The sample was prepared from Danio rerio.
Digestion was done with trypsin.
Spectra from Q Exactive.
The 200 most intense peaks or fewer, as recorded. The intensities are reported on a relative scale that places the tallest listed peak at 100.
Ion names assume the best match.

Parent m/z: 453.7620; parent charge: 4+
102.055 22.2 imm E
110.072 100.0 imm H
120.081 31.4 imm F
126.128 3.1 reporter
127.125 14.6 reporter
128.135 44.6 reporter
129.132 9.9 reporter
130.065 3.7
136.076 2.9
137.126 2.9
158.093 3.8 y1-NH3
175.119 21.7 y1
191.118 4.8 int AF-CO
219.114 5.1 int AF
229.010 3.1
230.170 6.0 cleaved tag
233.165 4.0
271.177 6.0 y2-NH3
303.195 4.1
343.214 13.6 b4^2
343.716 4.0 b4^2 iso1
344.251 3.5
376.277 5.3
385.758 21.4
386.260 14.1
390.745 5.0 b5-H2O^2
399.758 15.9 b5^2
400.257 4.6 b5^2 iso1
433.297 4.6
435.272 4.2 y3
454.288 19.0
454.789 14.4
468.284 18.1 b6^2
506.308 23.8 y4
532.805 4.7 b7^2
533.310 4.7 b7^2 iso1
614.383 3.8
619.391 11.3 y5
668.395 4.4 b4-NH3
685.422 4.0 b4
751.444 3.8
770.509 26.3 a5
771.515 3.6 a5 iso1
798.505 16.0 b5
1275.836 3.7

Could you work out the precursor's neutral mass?
Subtract 1.00728 from the m/z and multiply the result by 4: 1811.019 Da.

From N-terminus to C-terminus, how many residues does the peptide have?
The peptide is 13 residues long.

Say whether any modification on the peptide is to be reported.
Yes, it is modified: a TMT 6/10/11-plex tag on the N-terminus.

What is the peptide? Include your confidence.
[+229.1629]-RIEGLHEEIAFLR, almost certain

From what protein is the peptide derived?
Desmin (desma, F1R8W3), residues 222 to 234.